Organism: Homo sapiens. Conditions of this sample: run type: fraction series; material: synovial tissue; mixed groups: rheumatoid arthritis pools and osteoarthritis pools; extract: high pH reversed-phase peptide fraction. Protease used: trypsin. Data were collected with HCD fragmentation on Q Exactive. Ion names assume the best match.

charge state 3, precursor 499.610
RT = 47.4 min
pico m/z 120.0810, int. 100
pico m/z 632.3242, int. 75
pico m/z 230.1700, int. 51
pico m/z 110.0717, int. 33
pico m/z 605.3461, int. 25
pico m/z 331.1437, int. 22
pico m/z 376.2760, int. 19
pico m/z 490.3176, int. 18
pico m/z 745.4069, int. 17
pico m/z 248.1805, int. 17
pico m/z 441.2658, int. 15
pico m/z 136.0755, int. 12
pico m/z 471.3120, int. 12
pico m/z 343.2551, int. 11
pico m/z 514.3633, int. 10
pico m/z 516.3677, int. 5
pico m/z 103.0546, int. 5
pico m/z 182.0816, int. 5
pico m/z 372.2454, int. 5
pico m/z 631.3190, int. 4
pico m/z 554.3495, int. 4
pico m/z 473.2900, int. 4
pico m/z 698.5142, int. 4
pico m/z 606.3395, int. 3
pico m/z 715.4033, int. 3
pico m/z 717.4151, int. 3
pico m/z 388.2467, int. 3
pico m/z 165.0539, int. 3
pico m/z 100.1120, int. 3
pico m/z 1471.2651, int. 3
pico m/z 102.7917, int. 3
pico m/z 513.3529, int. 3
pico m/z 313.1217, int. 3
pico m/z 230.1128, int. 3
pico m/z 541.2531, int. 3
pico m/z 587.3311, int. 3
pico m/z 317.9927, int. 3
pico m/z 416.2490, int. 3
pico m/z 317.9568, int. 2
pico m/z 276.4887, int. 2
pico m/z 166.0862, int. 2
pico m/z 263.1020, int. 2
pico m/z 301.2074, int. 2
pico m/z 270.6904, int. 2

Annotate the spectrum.
376.2760 (y1 +K[TMT6plex]); 490.3176 (y2 +N); 605.3461 (y3 +D); 416.2490 (b1 +[TMT6plex]-W); 632.3242 (b3 +TD); 745.4069 (b4 +L); 473.2900 (y2-NH3); 587.3311 (y3-H2O); 717.4151 (a4); 263.1020 (internal FD); 120.0810 (imm. F); 230.1700 (whole tag)

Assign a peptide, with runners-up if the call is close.
[TMT6plex]-WTDLFDNK[TMT6plex] (secure, 99%)

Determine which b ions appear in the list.
b1, b3 and b4.

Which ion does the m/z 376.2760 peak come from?
mz=376.2760; ion=y1; description=the last residue (K), charge 1+

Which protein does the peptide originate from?
Tripeptidyl-peptidase 2 (TPP2, P29144), residues 1173 to 1180.

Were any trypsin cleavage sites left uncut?
No.